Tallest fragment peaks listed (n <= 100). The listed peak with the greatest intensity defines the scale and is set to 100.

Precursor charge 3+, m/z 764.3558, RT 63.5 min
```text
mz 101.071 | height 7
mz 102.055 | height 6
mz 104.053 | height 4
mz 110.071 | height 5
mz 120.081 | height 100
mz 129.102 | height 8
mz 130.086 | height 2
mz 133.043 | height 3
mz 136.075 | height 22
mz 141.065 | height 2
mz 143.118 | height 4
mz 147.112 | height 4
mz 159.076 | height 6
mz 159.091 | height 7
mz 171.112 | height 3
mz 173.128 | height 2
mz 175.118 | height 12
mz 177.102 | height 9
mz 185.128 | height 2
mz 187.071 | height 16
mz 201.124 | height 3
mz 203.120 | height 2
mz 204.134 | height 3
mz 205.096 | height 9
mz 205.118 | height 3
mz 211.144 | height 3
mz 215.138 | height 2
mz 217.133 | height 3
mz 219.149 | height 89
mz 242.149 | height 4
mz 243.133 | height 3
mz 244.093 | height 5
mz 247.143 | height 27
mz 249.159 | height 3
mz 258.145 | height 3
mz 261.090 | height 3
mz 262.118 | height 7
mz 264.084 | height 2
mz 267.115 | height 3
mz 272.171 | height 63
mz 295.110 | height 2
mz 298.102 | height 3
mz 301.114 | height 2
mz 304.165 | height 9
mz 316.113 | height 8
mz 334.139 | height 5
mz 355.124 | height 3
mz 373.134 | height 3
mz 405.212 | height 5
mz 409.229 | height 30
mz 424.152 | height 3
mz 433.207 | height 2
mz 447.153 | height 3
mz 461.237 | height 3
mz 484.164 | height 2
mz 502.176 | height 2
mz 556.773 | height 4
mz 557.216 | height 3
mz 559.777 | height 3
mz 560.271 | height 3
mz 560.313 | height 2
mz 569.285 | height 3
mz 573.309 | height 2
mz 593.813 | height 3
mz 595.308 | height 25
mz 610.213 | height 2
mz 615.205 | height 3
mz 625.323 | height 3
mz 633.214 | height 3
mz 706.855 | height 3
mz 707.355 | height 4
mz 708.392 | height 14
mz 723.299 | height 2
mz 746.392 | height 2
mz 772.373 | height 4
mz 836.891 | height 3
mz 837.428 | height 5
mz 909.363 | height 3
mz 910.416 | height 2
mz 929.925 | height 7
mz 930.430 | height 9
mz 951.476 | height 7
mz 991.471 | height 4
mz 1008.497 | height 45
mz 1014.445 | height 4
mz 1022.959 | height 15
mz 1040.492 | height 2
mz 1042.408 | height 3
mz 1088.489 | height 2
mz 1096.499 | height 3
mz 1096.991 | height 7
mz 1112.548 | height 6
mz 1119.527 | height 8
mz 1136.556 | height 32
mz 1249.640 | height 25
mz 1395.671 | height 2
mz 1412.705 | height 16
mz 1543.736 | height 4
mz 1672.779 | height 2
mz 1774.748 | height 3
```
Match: VFGEGEEMYLQGNEIWHPR (99%)
Modified residues: none
Monoisotopic mass: 2290.0477 Da
Explained intensity: 86%
Backbone bonds with an ion: 17 of 18
Neutral mass: 2290.046 Da
Residues whose order the peaks leave open: G5-E6
Fragment ions:
175.118,y_1
272.171,y_2
409.229,y_3
205.118,y_3^2+
595.308,y_4
708.392,y_5
837.428,y_6
951.476,y_7
1008.497,y_8
1136.556,y_9
1249.640,y_10
625.323,y_10^2+
1412.705,y_11
706.855,y_11^2+
1543.736,y_12
772.373,y_12^2+
1672.779,y_13
836.891,y_13^2+
929.925,y_15^2+
1022.959,y_17^2+
1096.499,y_18^2+
247.143,b_2
304.165,b_3
433.207,b_4
1042.408,b_9
991.471,y_8-17
1119.527,y_9-17
559.777,y_9-18^2+
560.271,y_9-17^2+
1395.671,y_11-17
1014.445,y_17-17^2+
219.149,a_2
405.212,a_4
159.076,internal-GE-28
177.102,internal-FG-28
187.071,internal-GE
205.096,internal-FG
215.138,internal-EI-28
242.149,internal-LQ
243.133,internal-EI
244.093,internal-NE
261.090,internal-EM
267.115,internal-MY-28
295.110,internal-MY
298.102,internal-EGE-18
301.114,internal-GNE
316.113,internal-EGE
334.139,internal-FGE
373.134,internal-GEGE
424.152,internal-EMY
447.153,internal-GEEM
101.071,imm. Q
102.055,imm. E
104.053,imm. M
110.071,imm. H
120.081,imm. F
136.075,imm. Y
159.091,imm. W
707.355,y_11^2+ M+1
930.430,y_15^2+ M+1

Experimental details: The sample derives from Actinia fragacea. Experimental condition: material: nematocysts; extract: SDT buffer protein extract, trypsin digest. Proteins were proteolysed with trypsin. For these measurements the instrument was Q Exactive HF.